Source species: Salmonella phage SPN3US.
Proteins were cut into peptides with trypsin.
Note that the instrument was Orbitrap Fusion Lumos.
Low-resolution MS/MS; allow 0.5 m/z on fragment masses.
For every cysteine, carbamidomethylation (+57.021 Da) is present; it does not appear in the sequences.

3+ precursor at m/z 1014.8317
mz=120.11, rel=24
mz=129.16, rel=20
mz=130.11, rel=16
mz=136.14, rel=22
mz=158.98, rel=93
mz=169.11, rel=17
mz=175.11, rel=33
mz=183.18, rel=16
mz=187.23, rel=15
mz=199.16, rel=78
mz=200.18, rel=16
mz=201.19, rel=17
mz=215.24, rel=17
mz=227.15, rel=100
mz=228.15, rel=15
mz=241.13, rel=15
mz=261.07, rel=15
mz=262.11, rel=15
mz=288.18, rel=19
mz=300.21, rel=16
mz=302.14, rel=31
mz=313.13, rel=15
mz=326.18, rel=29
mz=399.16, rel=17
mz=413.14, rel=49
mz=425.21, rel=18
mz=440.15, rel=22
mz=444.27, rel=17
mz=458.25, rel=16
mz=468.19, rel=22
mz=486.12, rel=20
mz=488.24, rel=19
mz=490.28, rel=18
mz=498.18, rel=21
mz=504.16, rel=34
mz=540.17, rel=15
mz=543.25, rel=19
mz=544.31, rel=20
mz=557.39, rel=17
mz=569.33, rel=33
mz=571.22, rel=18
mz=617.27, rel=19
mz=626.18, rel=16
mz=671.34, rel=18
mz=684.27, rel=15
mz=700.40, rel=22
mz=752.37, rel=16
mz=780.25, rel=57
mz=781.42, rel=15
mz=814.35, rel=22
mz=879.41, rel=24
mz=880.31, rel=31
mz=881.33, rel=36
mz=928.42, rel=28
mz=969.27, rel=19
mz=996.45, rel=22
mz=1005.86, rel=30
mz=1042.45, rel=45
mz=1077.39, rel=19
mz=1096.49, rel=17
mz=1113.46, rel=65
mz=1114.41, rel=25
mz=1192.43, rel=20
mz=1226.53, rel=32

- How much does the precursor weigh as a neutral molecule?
  3041.473 Da = 3 × (m/z − 1.00728).

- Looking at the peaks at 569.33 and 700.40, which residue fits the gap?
  The residue matching the gap of 131.07 is methionine (M), residue mass 131.04.

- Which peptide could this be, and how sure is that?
  1. IIVPGM(ox)SDIYPAEDLWLANNNMGSHLR (confidence 0.99)

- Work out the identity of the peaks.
  175.11 = y1 | 288.18 = y2 | 425.21 = y3 | 569.33 = y5 | 700.40 = y6 | 814.35 = y7 | 928.42 = y8 | 1042.45 = y9 | 1113.46 = y10 | 557.39 = y10^2+ | 1226.53 = y11 | 227.15 = b2 | 326.18 = b3 | 1096.49 = y10-NH3 | 199.16 = a2 | 136.14 = immonium Y | 158.98 = immonium W | 1114.41 = y10 iso1

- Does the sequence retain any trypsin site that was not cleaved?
  None.

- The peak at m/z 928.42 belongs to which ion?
  You are looking at y8 at m/z 928.42, which corresponds to the last 8 residues (NNMGSHLR), charge 1+.

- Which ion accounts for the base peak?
  At m/z 227.15: b2, corresponding to the first 2 residues (II), charge 1+.